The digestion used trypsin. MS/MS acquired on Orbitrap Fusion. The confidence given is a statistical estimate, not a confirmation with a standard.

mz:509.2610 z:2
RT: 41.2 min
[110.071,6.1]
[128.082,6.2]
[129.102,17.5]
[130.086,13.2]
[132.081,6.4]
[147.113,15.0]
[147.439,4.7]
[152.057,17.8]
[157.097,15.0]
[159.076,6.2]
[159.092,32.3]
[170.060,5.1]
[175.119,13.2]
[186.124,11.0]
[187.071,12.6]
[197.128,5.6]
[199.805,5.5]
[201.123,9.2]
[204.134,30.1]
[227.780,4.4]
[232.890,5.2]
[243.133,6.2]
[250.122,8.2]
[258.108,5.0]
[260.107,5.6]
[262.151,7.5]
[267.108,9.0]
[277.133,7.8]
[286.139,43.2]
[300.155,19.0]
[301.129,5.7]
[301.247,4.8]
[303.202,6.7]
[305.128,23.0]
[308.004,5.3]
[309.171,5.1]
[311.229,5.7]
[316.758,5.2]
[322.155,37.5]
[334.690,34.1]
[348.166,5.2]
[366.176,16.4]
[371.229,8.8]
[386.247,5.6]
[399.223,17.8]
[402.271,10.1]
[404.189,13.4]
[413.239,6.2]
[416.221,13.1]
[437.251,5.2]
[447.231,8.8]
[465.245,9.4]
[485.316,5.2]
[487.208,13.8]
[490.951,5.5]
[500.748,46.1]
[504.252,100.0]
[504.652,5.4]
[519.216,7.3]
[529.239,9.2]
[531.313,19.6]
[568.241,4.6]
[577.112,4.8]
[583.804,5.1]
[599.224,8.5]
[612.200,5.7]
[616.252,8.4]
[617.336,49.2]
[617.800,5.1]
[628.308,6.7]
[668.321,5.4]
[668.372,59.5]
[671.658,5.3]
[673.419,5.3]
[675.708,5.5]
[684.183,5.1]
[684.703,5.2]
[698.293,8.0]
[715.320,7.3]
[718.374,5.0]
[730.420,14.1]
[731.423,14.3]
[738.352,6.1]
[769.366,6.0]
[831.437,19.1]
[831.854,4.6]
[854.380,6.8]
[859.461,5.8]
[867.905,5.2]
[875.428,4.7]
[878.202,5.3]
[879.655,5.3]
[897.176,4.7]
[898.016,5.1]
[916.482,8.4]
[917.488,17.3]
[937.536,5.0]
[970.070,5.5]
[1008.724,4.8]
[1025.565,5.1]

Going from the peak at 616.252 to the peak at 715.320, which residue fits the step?
They sit 99.068 apart, and that matches valine (V) (residue mass 99.068).

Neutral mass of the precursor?
Neutral mass: 1016.507 Da; formula: (m/z − 1.00728) × 2.

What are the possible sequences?
WYHEVVGK, probability 99%

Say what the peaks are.
147.11 (y1), 204.13 (y2), 303.20 (y3), 402.27 (y4), 531.31 (y5), 668.37 (y6), 334.69 (y6++), 831.44 (y7), 416.22 (y7++), 487.21 (b3), 616.25 (b4), 715.32 (b5), 129.10 (y1-H2O), 130.09 (y1-NH3), 186.12 (y2-H2O), 322.16 (a2), 500.75 (precursor-NH3++), 348.17 (int. HEV-H2O), 366.18 (int. HEV), 465.25 (int. HEVV), 529.24 (int. YHEV), 110.07 (immonium H), 159.09 (immonium W)

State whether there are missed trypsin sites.
Missed sites: 0.